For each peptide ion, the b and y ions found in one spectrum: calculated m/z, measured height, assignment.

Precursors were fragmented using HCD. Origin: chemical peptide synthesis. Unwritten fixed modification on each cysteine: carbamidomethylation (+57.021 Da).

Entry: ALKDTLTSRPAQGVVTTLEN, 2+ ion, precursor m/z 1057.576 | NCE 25
picco 991.5495: 1000 (b19(2+))
picco 927.0282: 716 (b18(2+))
picco 870.4861: 457 (b17(2+))
picco 769.4385: 333 (b15(2+))
picco 986.5629: 333 (b9)
picco 819.9623: 321 (b16(2+))
picco 1128.5895: 210 (y11)
picco 965.5156: 198 (y18(2+))
picco 1537.8696: 173 (b15)
picco 719.9042: 148 (b14(2+))
picco 1438.8013: 148 (b14)
picco 428.2504: 111 (b4)
picco 577.2828: 111 (y5)
picco 676.3512: 99 (y6)
picco 1282.7114: 99 (b12)
picco 1154.6528: 86 (b11)
picco 529.2980: 74 (b5)
picco 642.3821: 62 (b6)
picco 262.1034: 49 (y2)
picco 1371.7227: 49 (y13)

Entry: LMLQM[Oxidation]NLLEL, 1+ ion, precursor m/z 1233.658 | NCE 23
picco 1102.5635: 1000 (b9)
picco 860.4368: 750 (b7)
picco 973.5209: 750 (b8)
picco 747.3528: 180 (b6)
picco 633.3099: 150 (b5)
picco 876.4495: 120 (y7)
picco 748.3909: 90 (y6)
picco 486.2745: 20 (b4)

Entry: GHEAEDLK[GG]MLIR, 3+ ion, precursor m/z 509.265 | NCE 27
picco 532.3276: 1000 (y4)
picco 639.2369: 400 (b6)
picco 401.2871: 340 (y3)
picco 752.3210: 320 (b7)
picco 774.4655: 200 (y5)
picco 387.7364: 190 (y5(2+))
picco 288.2030: 170 (y2)
picco 444.2784: 170 (y6(2+))
picco 175.1190: 160 (y1)
picco 195.0876: 160 (b2)
picco 497.7331: 150 (b8(2+))
picco 524.2100: 80 (b5)
picco 324.1302: 70 (b3)
picco 666.3530: 50 (y10(2+))
picco 395.1674: 40 (b4)
picco 563.2533: 40 (b9(2+))
picco 619.7953: 30 (b10(2+))
picco 994.4589: 30 (b8)
picco 676.3373: 20 (b11(2+))
picco 1002.5765: 20 (y7)
picco 266.6674: 10 (y4(2+))
picco 501.7919: 10 (y7(2+))
picco 601.8317: 10 (y9(2+))
picco 887.5495: 10 (y6)

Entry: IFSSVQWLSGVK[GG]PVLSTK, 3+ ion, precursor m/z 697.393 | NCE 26
picco 915.5096: 1000 (y16(2+))
picco 261.1598: 340 (b2)
picco 989.0438: 290 (y17(2+))
picco 644.3978: 220 (y6)
picco 1129.6576: 190 (y10)
picco 871.9936: 130 (y15(2+))
picco 778.9434: 100 (y13(2+))
picco 1042.6255: 100 (y9)
picco 886.5356: 90 (y7)
picco 1242.7416: 90 (y11)
picco 147.1128: 80 (y1)
picco 714.9141: 70 (y12(2+))
picco 828.4776: 70 (y14(2+))
picco 348.1918: 60 (b3)
picco 565.3324: 60 (y10(2+))
picco 335.1925: 50 (y3)
picco 1428.8209: 50 (y12)
picco 621.8745: 40 (y11(2+))
picco 848.4301: 40 (b7)
picco 443.7715: 30 (y7(2+))
picco 521.8164: 30 (y9(2+))
picco 248.1605: 20 (y2)

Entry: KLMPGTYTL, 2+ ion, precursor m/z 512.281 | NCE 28
picco 651.3348: 1000 (y6)
picco 791.4120: 890 (b7)
picco 233.1496: 740 (y2)
picco 373.2268: 700 (b3)
picco 132.1019: 550 (y1)
picco 892.4597: 540 (b8)
picco 628.3487: 400 (b6)
picco 446.7335: 150 (b8(2+))
picco 242.1863: 90 (b2)
picco 782.3753: 70 (y7)
picco 396.2129: 50 (y3)
picco 527.3010: 50 (b5)

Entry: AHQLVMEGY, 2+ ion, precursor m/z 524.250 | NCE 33
picco 182.0812: 1000 (y1)
picco 239.1026: 650 (y2)
picco 549.3143: 650 (b5)
picco 337.1619: 560 (b3)
picco 450.2459: 560 (b4)
picco 209.1033: 250 (b2)
picco 680.3549: 240 (b6)
picco 809.3975: 130 (b7)
picco 866.4189: 90 (b8)
picco 368.1452: 40 (y3)
picco 499.1857: 30 (y4)
picco 711.3382: 10 (y6)

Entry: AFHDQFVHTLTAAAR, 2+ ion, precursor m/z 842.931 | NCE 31
picco 733.8786: 1000 (y13(2+))
picco 840.4686: 880 (y8)
picco 939.5370: 460 (y9)
picco 356.1717: 410 (b3)
picco 1329.6909: 380 (y12)
picco 471.1987: 370 (b4)
picco 703.4097: 370 (y7)
picco 1086.6055: 370 (y10)
picco 1214.6641: 330 (y11)
picco 746.3256: 280 (b6)
picco 599.2573: 240 (b5)
picco 845.3940: 230 (b7)
picco 807.4128: 170 (y14(2+))
picco 175.1190: 160 (y1)
picco 602.3621: 160 (y6)
picco 665.3491: 150 (y12(2+))
picco 489.2780: 130 (y5)
picco 388.2303: 80 (y4)
picco 982.4530: 80 (b8)
picco 317.1932: 60 (y3)
picco 246.1561: 50 (y2)
picco 607.8356: 50 (y11(2+))
picco 1083.5006: 40 (b9)
picco 1466.7499: 40 (y13)
picco 420.7379: 30 (y8(2+))
picco 219.1128: 20 (b2)
picco 649.3198: 20 (b11(2+))
picco 720.3569: 20 (b13(2+))
picco 755.8755: 20 (b14(2+))
picco 1297.6324: 20 (b11)
picco 1368.6696: 20 (b12)
picco 1439.7067: 20 (b13)
picco 543.8063: 10 (y10(2+))
picco 684.8384: 10 (b12(2+))
picco 1510.7438: 10 (b14)

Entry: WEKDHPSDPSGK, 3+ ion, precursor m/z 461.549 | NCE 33
picco 388.2191: 1000 (y4)
picco 344.1690: 350 (y7(2+))
picco 687.3308: 290 (y7)
picco 590.2780: 210 (y6)
picco 204.1343: 150 (y2)
picco 696.3100: 110 (b5)
picco 291.1663: 100 (y3)
picco 598.7808: 100 (y11(2+))
picco 498.2145: 90 (b8(2+))
picco 147.1128: 70 (y1)
picco 534.2595: 60 (y10(2+))
picco 503.2460: 50 (y5)
picco 316.1292: 40 (b2)
picco 412.6985: 40 (y8(2+))
picco 559.2511: 40 (b4)
picco 470.2120: 30 (y9(2+))
picco 824.3897: 30 (y8)
picco 939.4166: 30 (y9)
picco 995.4218: 20 (b8)

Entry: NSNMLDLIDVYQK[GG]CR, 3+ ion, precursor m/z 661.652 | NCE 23
picco 768.8956: 1000 (y11(2+))
picco 891.4373: 980 (y13(2+))
picco 834.4158: 710 (y12(2+))
picco 712.3536: 680 (y10(2+))
picco 202.0822: 620 (b2)
picco 868.4094: 430 (y5)
picco 1082.5048: 390 (y7)
picco 705.3461: 340 (y4)
picco 577.2875: 250 (y3)
picco 934.9533: 250 (y14(2+))
picco 447.1656: 230 (b4)
picco 598.2980: 200 (y8(2+))
picco 434.7083: 190 (y5(2+))
picco 316.1252: 180 (b3)
picco 654.8401: 170 (y9(2+))
picco 484.2426: 140 (y6(2+))
picco 541.7560: 130 (y7(2+))
picco 335.1496: 110 (y2)
picco 788.3607: 100 (b7)
picco 967.4778: 90 (y6)
picco 1195.5889: 90 (y8)
picco 1016.4717: 80 (b9)
picco 175.1190: 70 (y1)
picco 560.2497: 70 (b5)
picco 353.1767: 60 (y4(2+))
picco 675.2767: 50 (b6)
picco 1536.7839: 30 (y11)